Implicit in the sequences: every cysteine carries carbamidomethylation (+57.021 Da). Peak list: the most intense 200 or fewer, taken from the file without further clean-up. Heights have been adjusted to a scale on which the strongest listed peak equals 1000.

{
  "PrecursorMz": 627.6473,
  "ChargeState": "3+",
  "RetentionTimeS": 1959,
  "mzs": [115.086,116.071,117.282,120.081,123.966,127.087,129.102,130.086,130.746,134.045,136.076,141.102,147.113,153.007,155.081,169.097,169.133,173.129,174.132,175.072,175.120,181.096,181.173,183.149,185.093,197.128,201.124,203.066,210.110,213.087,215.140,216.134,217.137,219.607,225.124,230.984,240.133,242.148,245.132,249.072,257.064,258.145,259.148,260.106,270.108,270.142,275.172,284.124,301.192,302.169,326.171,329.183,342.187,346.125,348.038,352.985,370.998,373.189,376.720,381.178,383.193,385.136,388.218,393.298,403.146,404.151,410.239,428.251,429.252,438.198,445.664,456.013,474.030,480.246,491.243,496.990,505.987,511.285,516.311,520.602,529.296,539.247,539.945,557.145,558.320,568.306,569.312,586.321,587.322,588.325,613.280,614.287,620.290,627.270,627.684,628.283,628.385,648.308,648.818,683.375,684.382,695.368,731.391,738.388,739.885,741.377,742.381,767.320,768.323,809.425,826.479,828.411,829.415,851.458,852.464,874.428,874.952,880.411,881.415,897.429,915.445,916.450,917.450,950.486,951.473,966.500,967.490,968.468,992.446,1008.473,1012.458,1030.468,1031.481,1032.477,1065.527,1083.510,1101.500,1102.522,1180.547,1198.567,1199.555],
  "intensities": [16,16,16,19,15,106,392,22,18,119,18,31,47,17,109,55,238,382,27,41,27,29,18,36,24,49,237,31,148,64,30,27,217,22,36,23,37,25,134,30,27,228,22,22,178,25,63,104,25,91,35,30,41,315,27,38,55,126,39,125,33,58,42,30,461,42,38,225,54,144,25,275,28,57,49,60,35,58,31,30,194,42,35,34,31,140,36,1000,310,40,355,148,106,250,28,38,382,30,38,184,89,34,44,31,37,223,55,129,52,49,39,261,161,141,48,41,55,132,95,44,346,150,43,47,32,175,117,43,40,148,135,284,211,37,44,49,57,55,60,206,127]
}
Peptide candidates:
1) KEGITGPPADSSKPIGPDD, probability 99%
Precursor error: +2.0 ppm; Bonds covered: 15 of 18; Protein: Calpastatin (CAST, P20810); Location: 212-230; Order not fixed by the main ion series: K1-E2, G3-I4, P14-I15
Fragment assignments: 134.045 is y1, 249.072 is y2, 346.125 is y3, 403.146 is y4, 613.280 is y6, 741.377 is y7, 828.411 is y8, 915.445 is y9, 1030.468 is y10, 1101.500 is y11, 1198.567 is y12, 648.308 is y13²⁺, 258.145 is b2, 428.251 is b4, 529.296 is b5, 586.321 is b6, 683.375 is b7, 342.187 is b7²⁺, 851.458 is b9, 966.500 is b10, 739.885 is b15²⁺, 385.136 is y4-H2O, 897.429 is y9-H2O, 1012.458 is y10-H2O, 1083.510 is y11-H2O, 1180.547 is y12-H2O, 240.133 is b2-H2O, 410.239 is b4-H2O, 511.285 is b5-H2O, 568.306 is b6-H2O, 731.391 is b15-NH3²⁺, 127.087 is GP-CO internal, 141.102 is PA-CO internal, 155.081 is GP internal, 169.097 is PA internal, 175.072 is SS internal, 185.093 is PD-CO internal, 197.128 is IT-H2O internal, 203.066 is DS internal, 213.087 is PD internal, 215.140 is IT internal, 216.134 is SK internal, 270.108 is GPD internal, 284.124 is PAD internal, 329.183 is GITG internal, 381.178 is PPAD internal, 383.193 is IGPD internal, 480.246 is PIGPD internal, 259.148 is b2 isotope, 404.151 is y4 isotope, 429.252 is b4 isotope, 569.312 is b6-H2O isotope, 587.322 is b6 isotope, 588.325 is b6 2nd isotope, 614.287 is y6 isotope, 684.382 is b7 isotope, 742.381 is y7 isotope, 829.415 is y8 isotope, 852.464 is b9 isotope, 916.450 is y9 isotope, 917.450 is y9 2nd isotope, 1031.481 is y10 isotope, 1032.477 is y10 2nd isotope

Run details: Biological source: Homo sapiens. The peptide ions were fragmented by HCD.